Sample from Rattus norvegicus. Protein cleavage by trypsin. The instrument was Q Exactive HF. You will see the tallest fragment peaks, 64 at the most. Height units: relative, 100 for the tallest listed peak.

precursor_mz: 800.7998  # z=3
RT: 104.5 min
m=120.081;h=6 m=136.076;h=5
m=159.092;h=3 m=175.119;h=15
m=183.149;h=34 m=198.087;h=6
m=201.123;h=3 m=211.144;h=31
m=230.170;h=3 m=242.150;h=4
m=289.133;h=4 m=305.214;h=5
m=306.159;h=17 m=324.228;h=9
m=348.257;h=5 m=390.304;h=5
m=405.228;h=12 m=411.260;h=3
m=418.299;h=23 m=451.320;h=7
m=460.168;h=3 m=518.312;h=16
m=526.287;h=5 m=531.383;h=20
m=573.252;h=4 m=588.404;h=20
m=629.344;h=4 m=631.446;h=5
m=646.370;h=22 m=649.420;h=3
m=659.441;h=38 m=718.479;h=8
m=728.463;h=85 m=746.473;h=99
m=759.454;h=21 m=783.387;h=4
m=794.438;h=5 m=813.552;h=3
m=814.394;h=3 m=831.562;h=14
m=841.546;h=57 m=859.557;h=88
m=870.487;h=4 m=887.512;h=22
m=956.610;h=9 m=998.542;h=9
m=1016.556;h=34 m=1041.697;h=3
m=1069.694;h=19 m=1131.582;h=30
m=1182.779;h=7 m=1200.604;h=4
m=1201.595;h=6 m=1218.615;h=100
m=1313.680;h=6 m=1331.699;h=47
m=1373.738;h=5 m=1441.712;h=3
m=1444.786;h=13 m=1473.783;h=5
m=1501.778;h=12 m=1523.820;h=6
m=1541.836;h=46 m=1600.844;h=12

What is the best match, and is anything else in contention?
1. [TMTpro]-LLGASLPLLSDEQLQLVMR (high)

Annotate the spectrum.
mz,ion
175.119,y1
306.159,y2
405.228,y3
518.312,y4
646.370,y5
759.454,y6
887.512,y7
1016.556,y8
1131.582,y9
1218.615,y10
1331.699,y11
1444.786,y12
1541.836,y13
418.299,b1
531.383,b2
588.404,b3
659.441,b4
746.473,b5
859.557,b6
956.610,b7
1069.694,b8
1182.779,b9
289.133,y2-NH3
629.344,y5-NH3
870.487,y7-NH3
998.542,y8-H2O
1200.604,y10-H2O
1201.595,y10-NH3
1313.680,y11-H2O
1523.820,y13-H2O
728.463,b5-H2O
841.546,b6-H2O
390.304,a1
631.446,a4
718.479,a5
831.562,a6
1041.697,a8
183.149,internal LP-CO
201.123,internal SL
211.144,internal LP
242.150,internal QL
324.228,internal LPL
411.260,internal SLPL
460.168,internal SDEQ
526.287,internal PLLSD
305.214,tag ion

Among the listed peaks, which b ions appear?
b1, b2, b3, b4, b5, b6, b7, b8 and b9.

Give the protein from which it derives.
Myb-binding protein 1A (Mybbp1a, O35821), residues 306 to 324.